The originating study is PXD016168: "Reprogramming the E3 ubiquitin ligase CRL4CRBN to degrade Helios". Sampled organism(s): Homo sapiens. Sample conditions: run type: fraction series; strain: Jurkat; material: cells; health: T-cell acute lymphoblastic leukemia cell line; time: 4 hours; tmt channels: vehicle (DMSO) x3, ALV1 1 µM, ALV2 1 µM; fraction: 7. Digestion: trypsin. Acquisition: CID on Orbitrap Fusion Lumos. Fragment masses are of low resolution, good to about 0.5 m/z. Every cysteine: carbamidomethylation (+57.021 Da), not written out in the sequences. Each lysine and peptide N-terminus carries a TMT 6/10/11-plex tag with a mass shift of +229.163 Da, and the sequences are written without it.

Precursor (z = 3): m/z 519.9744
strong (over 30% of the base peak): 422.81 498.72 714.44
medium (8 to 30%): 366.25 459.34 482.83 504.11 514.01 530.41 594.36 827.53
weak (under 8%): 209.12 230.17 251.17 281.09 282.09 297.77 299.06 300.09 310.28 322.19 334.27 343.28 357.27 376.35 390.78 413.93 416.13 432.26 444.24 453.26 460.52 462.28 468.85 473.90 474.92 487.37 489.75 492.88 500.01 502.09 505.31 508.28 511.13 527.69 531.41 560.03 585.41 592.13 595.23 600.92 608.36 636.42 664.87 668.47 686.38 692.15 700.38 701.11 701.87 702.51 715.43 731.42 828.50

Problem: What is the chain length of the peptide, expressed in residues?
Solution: 9 residues long.

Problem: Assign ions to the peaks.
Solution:
- y1 +K, 376.35
- y3 +AM(+15.99), 594.36
- y4(2+) +H, 366.25
- y5(2+) +I, 422.81
- y6(2+) +E, 487.37
- b3 +LLE, 585.41
- b4 +E, 714.44
- b5 +I, 827.53
- b6(2+) +H, 482.83
- prec-18(3+), 514.01
- y3 isotope, 595.23
- b4 isotope, 715.43
- b5 isotope, 828.50

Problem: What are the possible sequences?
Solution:
* LLEEIHAM(+15.99)K - confident, 99%

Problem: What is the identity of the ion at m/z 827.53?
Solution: m/z 827.53, ion b5, the first 5 residues (LLEEI), charge 1+.

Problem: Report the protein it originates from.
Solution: Serum response factor-binding protein 1 (SRFBP1, Q8NEF9), residues 58 to 66.